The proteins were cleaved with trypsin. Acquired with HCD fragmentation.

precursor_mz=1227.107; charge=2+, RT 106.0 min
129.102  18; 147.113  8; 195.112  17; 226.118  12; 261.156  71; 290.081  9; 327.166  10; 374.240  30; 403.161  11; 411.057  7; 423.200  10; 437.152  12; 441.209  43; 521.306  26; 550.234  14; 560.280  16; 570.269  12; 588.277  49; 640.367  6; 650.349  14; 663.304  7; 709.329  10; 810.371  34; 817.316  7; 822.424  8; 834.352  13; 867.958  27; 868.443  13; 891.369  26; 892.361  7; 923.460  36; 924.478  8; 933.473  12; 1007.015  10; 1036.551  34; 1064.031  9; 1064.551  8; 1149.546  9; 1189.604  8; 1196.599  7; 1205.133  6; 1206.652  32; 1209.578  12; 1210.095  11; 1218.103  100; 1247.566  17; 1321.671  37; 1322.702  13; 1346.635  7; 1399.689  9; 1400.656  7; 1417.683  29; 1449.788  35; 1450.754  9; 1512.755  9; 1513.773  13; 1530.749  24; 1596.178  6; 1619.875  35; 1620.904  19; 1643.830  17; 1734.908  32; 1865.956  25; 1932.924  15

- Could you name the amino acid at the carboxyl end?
  Lysine, symbol K.

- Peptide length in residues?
  21 amino acid residues.

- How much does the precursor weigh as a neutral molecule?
  It comes to 2452.199 Da, via (m/z − 1.00728) × 2.

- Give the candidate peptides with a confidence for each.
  {"(ac)-IGNNFMDGLKDGIILC(cam)EFINK": 0.99}

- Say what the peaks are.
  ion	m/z
y1-H2O+	129.10
y1+	147.11
b2-H2O+	195.11
y2+	261.16
internal C(cam)E	290.08
b3+	327.17
y3+	374.24
b4-H2O+	423.20
internal C(cam)EF	437.15
b4+	441.21
y4+	521.31
internal LC(cam)EF	550.23
a5+	560.28
b5-H2O+	570.27
b5+	588.28
y5+	650.35
b13++	709.33
y6+	810.37
b7-NH3+	817.32
b15++	822.42
b7+	834.35
y15++	867.96
b8+	891.37
y7+	923.46
y16-H2O++	924.48
y16++	933.47
y17++	1007.02
y8+	1036.55
y18++	1064.03
y20++	1149.55
y10+	1206.65
precursor-H2O++	1218.10
b11+	1247.57
y11+	1321.67
b13-H2O+	1399.69
b13-NH3+	1400.66
b13+	1417.68
y12+	1449.79
b14-H2O+	1512.76
b14+	1530.75
y14+	1619.88
b15+	1643.83
y15+	1734.91
y16+	1865.96
b17+	1932.92